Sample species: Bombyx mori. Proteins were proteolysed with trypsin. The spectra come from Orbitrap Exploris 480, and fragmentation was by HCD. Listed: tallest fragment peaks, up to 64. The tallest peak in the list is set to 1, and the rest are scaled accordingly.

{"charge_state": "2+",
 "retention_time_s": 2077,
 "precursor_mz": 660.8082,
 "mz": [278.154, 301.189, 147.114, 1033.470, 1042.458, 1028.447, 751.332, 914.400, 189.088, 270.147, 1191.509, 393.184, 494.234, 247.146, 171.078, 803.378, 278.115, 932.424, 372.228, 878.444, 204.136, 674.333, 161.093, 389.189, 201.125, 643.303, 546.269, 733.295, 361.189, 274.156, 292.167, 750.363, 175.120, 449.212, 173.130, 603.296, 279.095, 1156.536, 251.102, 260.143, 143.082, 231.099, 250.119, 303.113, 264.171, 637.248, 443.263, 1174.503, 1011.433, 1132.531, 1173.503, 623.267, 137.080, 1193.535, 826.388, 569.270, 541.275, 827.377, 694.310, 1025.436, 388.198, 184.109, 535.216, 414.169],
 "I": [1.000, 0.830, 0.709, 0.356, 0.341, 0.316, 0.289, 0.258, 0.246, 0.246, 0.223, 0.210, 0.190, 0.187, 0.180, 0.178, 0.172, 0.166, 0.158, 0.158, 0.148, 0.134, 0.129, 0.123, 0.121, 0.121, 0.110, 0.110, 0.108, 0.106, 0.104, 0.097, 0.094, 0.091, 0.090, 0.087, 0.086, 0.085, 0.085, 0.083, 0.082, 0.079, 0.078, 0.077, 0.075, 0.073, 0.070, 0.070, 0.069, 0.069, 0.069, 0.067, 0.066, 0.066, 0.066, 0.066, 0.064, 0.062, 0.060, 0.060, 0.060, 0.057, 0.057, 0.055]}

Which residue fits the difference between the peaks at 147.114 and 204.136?
A difference of 57.022 is observed; it matches glycine (G), residue mass 57.021.

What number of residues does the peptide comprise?
A total of 13 residues.

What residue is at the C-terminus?
That is lysine (K).

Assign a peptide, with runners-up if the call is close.
STVTEEAC(cam)AAPGK - 90%

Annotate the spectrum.
143.08: AA internal
147.11: y(1)
161.09: a(2)
171.08: b(2)-H2O
173.13: TV-CO internal
189.09: b(2)
201.13: TV internal
204.14: y(2)
231.10: TE internal
270.15: b(3)-H2O
301.19: y(3)
303.11: AC(cam)A internal
372.23: y(4)
393.18: y(8)-H2O^2+
443.26: y(5)
603.30: y(6)
674.33: y(7)
803.38: y(8)
914.40: y(9)-H2O
932.42: y(9)
1033.47: y(10)
1132.53: y(11)
1174.50: b(12)

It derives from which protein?
Uncharacterized protein (101744608, A0A8R1WJX9), residues 46 to 58.

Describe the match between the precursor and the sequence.
We calculate m/z 660.8086, so the error is -0.7 ppm.

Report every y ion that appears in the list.
y1, y2, y3, y4, y5, y6, y7, y8, y9, y10 and y11.